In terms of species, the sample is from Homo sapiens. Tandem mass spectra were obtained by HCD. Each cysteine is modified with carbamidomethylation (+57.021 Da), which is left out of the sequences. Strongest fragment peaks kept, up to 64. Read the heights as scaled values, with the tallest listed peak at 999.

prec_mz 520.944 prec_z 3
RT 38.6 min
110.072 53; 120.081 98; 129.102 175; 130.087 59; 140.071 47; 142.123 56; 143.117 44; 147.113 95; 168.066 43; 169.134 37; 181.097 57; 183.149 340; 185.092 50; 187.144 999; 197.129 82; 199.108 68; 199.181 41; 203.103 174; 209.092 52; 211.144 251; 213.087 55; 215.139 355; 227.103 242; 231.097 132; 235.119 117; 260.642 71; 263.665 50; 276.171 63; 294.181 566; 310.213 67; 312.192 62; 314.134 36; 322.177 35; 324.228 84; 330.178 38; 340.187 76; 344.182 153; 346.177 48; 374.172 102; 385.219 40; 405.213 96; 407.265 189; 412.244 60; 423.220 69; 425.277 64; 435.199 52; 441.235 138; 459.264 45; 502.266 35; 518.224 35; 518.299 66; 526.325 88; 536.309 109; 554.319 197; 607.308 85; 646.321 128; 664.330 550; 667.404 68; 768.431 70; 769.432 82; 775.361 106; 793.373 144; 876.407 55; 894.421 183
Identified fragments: 147.113 = y1 +K, 294.181 = y2 +F, 423.220 = y3 +E, 260.642 = y4^2 +P, 607.308 = y5 +S, 664.330 = y6 +G, 793.373 = y7 +E, 894.421 = y8 +T, 215.139 = b2 +TI, 344.182 = b3 +E, 441.235 = b4 +P, 554.319 = b5 +I, 667.404 = b6 +I, 129.102 = y1-18, 130.087 = y1-17, 276.171 = y2-18, 405.213 = y3-18, 502.266 = y4-18, 646.321 = y6-18, 775.361 = y7-18, 876.407 = y8-18, 197.129 = b2-18, 536.309 = b5-18, 187.144 = a2, 526.325 = a5, 183.149 = int(PI-28), 185.092 = int(SP), 199.108 = int(EP-28), 203.103 = int(TE-28), 209.092 = int(EP-18), 211.144 = int(PI), 213.087 = int(TE-18), 227.103 = int(EP), 231.097 = int(TE), 314.134 = int(SPE), 322.177 = int(IEP-18), 324.228 = int(PII), 340.187 = int(IEP), 374.172 = int(PEF), 425.277 = int(PIIT), 120.081 = immonium F
Possible peptides:
1. TIEPIITEGSPEFK 99%
Theoretical neutral mass: 1559.8083 Da | Intensity explained: 82% | Cleavages seen: 12 of 13 | Protein match: Methionine aminopeptidase 1D, mitochondrial (METAP1D, Q6UB28) | Location: 282-295 | Residues the ladder does not order: T1-I2